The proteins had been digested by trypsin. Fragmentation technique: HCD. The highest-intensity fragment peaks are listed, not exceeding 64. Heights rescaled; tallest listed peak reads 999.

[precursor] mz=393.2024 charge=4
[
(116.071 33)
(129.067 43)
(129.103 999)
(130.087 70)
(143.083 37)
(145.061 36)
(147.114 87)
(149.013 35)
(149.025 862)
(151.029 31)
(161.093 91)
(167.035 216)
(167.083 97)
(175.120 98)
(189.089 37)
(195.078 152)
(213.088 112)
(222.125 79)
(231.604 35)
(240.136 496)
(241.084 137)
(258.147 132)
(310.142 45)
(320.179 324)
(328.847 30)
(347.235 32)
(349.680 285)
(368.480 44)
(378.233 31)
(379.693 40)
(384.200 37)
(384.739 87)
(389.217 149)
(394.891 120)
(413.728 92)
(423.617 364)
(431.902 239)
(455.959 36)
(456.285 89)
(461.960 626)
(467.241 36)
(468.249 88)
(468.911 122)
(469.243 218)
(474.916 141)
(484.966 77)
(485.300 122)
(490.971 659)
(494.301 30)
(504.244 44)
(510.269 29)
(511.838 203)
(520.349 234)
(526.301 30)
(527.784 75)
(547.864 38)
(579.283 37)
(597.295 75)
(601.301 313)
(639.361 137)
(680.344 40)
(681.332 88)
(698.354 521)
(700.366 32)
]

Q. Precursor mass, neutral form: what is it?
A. It is 1568.780 Da, since (m/z − 1.00728) × 4 gives that value.

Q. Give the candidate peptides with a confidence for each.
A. EEEKVEKPPDNQK [0.99]

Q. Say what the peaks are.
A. 129.103 (y1-H2O), 698.354 (y6), 601.301 (y5), 349.680 (y6^2), 469.243 (y8-H2O^2), 389.217 (y3), 241.084 (b2-H2O), 258.147 (y2-NH3), 394.891 (y10^3), 413.728 (y7^2), 681.332 (y6-NH3), 147.114 (y1), 527.784 (y9^2), 597.295 (b5-H2O), 130.087 (y1-NH3), 310.142 (int. PPD), 504.244 (y4), 680.344 (y6-H2O)